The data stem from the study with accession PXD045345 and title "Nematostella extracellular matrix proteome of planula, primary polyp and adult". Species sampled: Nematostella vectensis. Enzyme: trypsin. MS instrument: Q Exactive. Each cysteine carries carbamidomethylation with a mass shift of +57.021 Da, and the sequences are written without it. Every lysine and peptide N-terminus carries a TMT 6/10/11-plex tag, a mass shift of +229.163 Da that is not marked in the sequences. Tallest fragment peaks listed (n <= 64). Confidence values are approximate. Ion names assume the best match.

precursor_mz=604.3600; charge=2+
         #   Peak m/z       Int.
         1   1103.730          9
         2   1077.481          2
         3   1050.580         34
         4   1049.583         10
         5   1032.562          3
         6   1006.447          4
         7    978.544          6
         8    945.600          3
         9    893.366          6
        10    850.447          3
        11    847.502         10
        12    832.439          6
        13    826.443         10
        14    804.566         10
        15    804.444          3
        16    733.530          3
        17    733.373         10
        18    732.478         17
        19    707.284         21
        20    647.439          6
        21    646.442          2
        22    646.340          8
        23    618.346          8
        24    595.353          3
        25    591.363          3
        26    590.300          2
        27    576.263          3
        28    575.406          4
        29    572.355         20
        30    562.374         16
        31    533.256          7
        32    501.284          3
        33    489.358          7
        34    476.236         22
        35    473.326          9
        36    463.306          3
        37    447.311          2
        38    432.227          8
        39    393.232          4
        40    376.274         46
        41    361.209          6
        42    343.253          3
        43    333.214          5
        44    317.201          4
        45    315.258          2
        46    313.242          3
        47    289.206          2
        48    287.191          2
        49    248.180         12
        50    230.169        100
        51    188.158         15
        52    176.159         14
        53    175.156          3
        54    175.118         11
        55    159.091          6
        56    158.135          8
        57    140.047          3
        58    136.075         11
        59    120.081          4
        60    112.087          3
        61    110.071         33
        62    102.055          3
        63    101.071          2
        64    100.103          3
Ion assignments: 376.274 y1 | 562.374 y3 | 732.478 y5 | 847.502 y6 | 361.209 b1 | 476.236 b2 | 533.256 b3 | 646.340 b4 | 733.373 b5 | 832.439 b6 | 333.214 a1 | 618.346 a4 | 804.444 a6 | 595.353 p-H2O++ | 230.169 cleaved tag
Peptide matches:
  MDGISVK 0.99
Modifications: only the fixed ones; Molecular formula: C47[13C]8H96N10[15N]2O15S; Calculated mass: 1206.7048 Da; Backbone bonds with an ion: 6 of 6; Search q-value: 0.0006; Protein match: Peptidase A1 domain-containing protein (NEMVEDRAFT_v1g81470, A7RH56); Order not fixed by the main ion series: none